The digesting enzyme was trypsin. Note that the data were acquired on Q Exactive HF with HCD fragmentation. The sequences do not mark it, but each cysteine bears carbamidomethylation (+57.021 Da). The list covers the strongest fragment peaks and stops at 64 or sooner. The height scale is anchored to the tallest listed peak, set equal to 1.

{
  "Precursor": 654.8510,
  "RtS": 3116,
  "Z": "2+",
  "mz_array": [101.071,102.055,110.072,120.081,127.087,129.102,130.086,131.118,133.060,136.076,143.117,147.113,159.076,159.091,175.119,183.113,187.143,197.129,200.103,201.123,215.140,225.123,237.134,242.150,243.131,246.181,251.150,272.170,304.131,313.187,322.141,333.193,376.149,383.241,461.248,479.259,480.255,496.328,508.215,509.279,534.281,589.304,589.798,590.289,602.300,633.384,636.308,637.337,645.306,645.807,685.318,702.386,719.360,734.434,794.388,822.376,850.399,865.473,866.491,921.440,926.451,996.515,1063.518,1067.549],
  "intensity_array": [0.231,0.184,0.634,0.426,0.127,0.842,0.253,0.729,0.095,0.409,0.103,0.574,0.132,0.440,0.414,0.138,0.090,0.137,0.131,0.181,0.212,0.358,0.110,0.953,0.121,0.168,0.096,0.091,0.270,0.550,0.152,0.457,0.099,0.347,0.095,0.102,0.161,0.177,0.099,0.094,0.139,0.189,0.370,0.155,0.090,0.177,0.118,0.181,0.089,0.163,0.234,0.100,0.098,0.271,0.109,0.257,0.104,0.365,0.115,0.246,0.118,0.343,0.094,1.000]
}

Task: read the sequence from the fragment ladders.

The 2+ precursor at m/z 654.8510 corresponds to a neutral mass of 1307.687 Da.

y-ion ladder, read starting at the C-terminus, from H2O plus a proton (19.018):
y1 147.113: +128.095 = K
y2 246.181: +99.068 = V
y3 383.241: +137.060 = H
y4 496.328: +113.087 = L/I
y5 633.384: +137.056 = H
y6 734.434: +101.050 = T
y7 865.473: +131.039 = M
y8 996.515: +131.042 = M
y9 1067.549: +71.034 = A
MH+ minus the last y ion: 241.15 = a gap (could be L/I + Q, in either order)

Take a proton (1.007) as the start and read the b series from the N-terminus:
b2 242.150: +241.143 = a gap (could be L/I + Q, in either order)
b3 313.187: +71.037 = A
b 1063.518: +750.331 = an unassigned stretch
Last b -> MH+ - H2O (whole peptide): 227.17 = a gap (could be K + V, in either order)

Partial sequence: (241.143 Da)AMMTHLHVK. Mass does not tell L from I, so L stands for either.

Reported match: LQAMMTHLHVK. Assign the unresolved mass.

LQ weighs 241.143, for the gap of 241.143.
Its calculated mass is 1307.684 Da, and the precursor gives 1307.687.

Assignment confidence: 99%
Assignments: 101.071 (imm Q), 110.072 (imm H), 129.102 (y1-H2O), 130.086 (y1-NH3), 147.113 (y1), 200.103 (int(QA)), 225.123 (b2-NH3), 237.134 (int(HV)), 242.150 (b2), 246.181 (y2), 251.150 (int(HL)), 313.187 (b3), 383.241 (y3), 496.328 (y4), 534.281 (y9 2+), 589.304 (y10-H2O 2+), 589.798 (y10-NH3 2+), 633.384 (y5), 734.434 (y6), 865.473 (y7), 996.515 (y8), 1063.518 (b9), 1067.549 (y9)